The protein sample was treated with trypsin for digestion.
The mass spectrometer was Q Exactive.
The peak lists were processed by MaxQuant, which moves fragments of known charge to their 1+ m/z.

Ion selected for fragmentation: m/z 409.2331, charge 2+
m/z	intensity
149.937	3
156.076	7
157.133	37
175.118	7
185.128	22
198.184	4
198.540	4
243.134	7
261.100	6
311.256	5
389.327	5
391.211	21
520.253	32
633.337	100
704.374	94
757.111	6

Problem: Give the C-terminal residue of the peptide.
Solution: Arginine [R].

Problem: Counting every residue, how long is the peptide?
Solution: 7 residues long.

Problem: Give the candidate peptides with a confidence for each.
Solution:
- IALELCR 0.99

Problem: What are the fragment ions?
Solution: 633.337 y5, 704.374 y6, 157.133 a2, 520.253 y4, 185.128 b2, 391.211 y3, 175.118 y1, 243.134 int LE, 261.100 y2-NH3

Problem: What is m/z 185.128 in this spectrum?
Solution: The annotation at m/z 185.128 is b2, which stands for the first 2 residues (IA), charge 1+.